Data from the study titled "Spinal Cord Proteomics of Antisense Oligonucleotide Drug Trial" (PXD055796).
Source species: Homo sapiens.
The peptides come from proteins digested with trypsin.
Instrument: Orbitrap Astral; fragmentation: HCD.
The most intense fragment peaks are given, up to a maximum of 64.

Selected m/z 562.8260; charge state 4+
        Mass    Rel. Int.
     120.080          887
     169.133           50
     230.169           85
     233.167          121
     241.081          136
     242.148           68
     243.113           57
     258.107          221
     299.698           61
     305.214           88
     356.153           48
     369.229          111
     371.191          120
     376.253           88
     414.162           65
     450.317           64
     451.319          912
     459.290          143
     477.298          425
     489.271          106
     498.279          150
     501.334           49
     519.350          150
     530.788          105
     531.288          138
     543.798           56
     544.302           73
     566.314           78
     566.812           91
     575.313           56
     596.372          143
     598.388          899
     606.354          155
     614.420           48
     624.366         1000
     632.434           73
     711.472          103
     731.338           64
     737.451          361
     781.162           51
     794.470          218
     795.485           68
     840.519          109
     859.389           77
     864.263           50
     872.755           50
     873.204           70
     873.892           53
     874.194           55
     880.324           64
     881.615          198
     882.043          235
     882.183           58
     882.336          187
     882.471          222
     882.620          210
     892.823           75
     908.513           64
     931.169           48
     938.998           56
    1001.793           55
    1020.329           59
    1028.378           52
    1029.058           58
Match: (+304.21)-ATFIGNSTAIQELFK(+304.21)
Assignment confidence: 0.99
PTMs: a TMTpro tag on the N-terminus and a TMTpro tag on K15
Calculated monoisotopic mass: 2247.2760 Da
Intensity explained: 60%
Bond coverage: 10 of 14
Cleavage: one end was not made by the enzyme
Stretches of unproven order: S7-Q11
Annotated peaks:
b3 624.366
y1 451.319
y2 598.388
imm F 120.080
b2 477.298
b4 737.451
internal QE 258.107
b5 794.470
b3-H2O 606.354
b2-H2O 459.290
a3 596.372
internal IQE 371.191
y4 840.519
y3 711.472
whole tag 305.214
b1 376.253
internal IQ 242.148
b6 908.513
y2²⁺ 299.698